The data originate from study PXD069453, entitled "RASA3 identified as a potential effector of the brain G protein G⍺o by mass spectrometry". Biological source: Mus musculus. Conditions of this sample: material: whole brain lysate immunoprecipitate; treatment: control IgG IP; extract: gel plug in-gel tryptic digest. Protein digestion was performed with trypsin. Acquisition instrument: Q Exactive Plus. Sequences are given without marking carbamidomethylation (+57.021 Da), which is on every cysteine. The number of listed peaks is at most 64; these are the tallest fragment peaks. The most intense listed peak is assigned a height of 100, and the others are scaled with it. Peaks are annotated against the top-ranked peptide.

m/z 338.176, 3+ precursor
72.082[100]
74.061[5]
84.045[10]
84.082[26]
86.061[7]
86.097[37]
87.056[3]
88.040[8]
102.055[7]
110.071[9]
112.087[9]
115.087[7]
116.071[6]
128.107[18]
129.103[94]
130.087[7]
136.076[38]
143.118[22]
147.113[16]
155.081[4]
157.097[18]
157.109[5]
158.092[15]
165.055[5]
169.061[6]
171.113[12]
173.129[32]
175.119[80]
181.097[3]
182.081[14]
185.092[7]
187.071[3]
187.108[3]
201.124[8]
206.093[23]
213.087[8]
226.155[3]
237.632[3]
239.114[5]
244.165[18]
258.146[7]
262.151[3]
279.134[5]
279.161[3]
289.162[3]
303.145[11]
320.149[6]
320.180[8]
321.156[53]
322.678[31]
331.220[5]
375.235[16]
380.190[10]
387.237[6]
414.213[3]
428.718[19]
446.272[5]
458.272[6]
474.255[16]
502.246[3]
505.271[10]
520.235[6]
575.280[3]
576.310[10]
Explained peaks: 175.119 = y(1) +R, 331.220 = y(2) +R, 279.161 = y(4)^2 +PE, 322.678 = y(5)^2 +S, 380.190 = y(6)^2 +D, 428.718 = y(7)^2 +P, 157.097 = b(2) +GV, 157.109 = y(1)-H2O, 158.092 = y(1)-NH3, 129.103 = a(2), 226.155 = a(3), 72.082 = Imm-V, 84.045 = Imm-E-H2O, 88.040 = Imm-D, 102.055 = Imm-E, 112.087 = Imm-R-NH3
Likeliest peptide: GVPDSPERR (confidence 99%)
Mods: none | Elemental formula: C41H69N15O15 | Calculated monoisotopic mass: 1011.5098 Da | Cleavages seen: 6 of 8 | Source protein: Glutamate decarboxylase 1 (Gad1, P48318) | Position in protein: 523-531 | Taxon: Mus musculus | Neutral mass: 1011.506 Da